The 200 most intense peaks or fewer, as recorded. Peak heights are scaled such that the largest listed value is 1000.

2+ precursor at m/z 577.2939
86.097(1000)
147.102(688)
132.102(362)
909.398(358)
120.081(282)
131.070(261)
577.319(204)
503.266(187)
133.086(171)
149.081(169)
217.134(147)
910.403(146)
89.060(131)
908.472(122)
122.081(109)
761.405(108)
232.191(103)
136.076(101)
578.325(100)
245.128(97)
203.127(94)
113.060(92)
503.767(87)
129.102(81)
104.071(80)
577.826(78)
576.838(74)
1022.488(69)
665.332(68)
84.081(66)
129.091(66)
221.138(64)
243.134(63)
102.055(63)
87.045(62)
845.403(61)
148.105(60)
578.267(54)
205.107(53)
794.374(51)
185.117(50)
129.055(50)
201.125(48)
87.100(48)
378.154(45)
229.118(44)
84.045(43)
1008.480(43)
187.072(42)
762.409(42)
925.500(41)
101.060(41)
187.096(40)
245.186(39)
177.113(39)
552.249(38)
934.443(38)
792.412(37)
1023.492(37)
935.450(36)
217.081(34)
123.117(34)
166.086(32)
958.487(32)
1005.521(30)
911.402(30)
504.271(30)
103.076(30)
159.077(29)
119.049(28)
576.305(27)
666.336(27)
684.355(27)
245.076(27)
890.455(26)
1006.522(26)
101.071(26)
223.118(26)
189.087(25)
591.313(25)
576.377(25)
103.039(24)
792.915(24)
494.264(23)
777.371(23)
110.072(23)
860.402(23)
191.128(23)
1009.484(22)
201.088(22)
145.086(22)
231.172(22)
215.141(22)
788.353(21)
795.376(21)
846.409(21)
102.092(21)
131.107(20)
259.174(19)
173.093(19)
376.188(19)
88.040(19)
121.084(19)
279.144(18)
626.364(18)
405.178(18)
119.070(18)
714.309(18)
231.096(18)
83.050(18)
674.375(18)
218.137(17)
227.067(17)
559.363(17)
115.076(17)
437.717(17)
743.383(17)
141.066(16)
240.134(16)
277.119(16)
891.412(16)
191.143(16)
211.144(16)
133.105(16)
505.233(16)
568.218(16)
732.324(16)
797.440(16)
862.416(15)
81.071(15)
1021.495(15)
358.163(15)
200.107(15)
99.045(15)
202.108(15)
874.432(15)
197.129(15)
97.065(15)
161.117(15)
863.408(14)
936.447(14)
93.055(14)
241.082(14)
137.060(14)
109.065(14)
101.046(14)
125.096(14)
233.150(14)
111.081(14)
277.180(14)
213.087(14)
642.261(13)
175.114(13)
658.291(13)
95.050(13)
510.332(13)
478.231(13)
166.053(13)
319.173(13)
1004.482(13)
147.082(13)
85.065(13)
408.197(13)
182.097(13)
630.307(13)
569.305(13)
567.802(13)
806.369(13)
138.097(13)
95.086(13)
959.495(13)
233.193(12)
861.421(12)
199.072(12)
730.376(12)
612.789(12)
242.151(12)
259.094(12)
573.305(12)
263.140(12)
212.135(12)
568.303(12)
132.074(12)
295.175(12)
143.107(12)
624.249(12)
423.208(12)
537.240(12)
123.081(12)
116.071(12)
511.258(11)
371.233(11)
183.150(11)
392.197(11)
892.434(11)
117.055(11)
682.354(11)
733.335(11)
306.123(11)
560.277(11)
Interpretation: KEM[Oxidation]FLEDIL
Confidence in the match: 0.99
Mass error: -0.4 ppm | Share of listed intensity explained: 32% | Backbone bonds with an ion: 6 of 8 | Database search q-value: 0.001 | From protein: 3'-5' RNA helicase YTHDC2 (YTHDC2, Q9H6S0) | Residues: 376-384 | Taxon: Homo sapiens | Measured neutral mass: 1152.573 Da
Ion assignments:
y_1: 132.102
y_2: 245.186
b_3: 405.178
b_4: 552.249
b_5: 665.332
b_6: 794.374
b_7: 909.398
b_8: 1022.488
b_2-H2O: 240.134
b_6-CH4SO: 730.376
b_7-CH4SO: 845.403
b_8-CH4SO: 958.487
b_8-H2O: 1004.482
int. LED: 358.163
int. M[Oxidation]FL: 408.197
int. EM[Oxidation]FL: 537.240
immonium E-H2O: 84.045
immonium K-NH3: 84.081
immonium L/I: 86.097
immonium D: 88.040
immonium E: 102.055
immonium F: 120.081
immonium L/I isotope: 87.100
immonium F isotope: 121.084
y_1 isotope: 133.105
b_5 isotope: 666.336
b_6 isotope: 795.376
b_7-CH4SO isotope: 846.409
b_7 isotope: 910.403
b_7 2nd isotope: 911.402
b_8-CH4SO isotope: 959.495
b_8 isotope: 1023.492

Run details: Source species: Homo sapiens. Recorded for this sample: strain: HMy2.C1R transfected with HLA-B*40:02; material: B lymphoblastoid cells; extract: HLA class I-bound peptides (W6/32 immunoaffinity, acid elution). The analysis was done without digesting the sample with a protease. Instrument used: Q Exactive. Fragmentation used: HCD.